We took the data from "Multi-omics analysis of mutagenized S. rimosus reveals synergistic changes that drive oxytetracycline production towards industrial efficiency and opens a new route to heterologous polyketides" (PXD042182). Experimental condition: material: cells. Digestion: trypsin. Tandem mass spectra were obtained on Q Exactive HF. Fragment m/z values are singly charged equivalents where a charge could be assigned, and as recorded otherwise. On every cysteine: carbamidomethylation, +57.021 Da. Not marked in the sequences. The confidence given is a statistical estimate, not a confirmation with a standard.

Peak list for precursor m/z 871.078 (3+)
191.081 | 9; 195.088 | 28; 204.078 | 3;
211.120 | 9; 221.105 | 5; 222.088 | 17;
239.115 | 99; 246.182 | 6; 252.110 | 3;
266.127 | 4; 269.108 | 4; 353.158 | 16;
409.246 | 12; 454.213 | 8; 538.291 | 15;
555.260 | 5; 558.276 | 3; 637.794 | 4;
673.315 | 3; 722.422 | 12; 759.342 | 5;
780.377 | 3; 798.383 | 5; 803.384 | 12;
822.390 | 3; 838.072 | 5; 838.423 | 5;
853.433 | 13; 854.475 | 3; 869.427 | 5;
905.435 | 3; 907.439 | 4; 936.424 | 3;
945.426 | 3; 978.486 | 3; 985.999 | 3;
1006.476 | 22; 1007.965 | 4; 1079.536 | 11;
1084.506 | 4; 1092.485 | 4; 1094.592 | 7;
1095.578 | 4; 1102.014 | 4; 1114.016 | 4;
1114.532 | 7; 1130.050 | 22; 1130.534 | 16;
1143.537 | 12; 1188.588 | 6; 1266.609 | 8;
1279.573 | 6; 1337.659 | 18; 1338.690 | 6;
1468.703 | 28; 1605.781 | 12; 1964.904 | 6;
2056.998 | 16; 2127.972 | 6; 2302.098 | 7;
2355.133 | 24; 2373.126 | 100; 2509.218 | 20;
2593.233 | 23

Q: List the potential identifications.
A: THNTTSGVAHHMAGDEKDAIEYVK (0.99)

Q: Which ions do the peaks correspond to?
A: y(22)+ (2373.126), b(2)+ (239.115), y(13)+ (1468.703), y(22)-H2O+ (2355.133), b(10)+ (1006.476), y(21)++ (1130.050), y(12)+ (1337.659), b(3)+ (353.158), y(19)+ (2056.998), y(4)+ (538.291), y(14)++ (803.384), y(3)+ (409.246), b(11)+ (1143.537), y(6)+ (722.422), y(14)+ (1605.781), y(20)++ (1079.536), a(2)+ (211.120), y(11)+ (1266.609), b(4)+ (454.213), y(9)+ (1094.592), y(2)+ (246.182), b(9)+ (869.427), b(2)-H2O+ (221.105), b(5)+ (555.260), b(15)++ (759.342), b(8)+ (798.383), y(16)++ (907.439), b(21)++ (1102.014), HM internal (269.108), b(12)++ (637.794), HN internal (252.110), b(18)-H2O++ (936.424), a(10)+ (978.486), b(18)++ (945.426), b(8)-H2O+ (780.377), b(13)++ (673.315)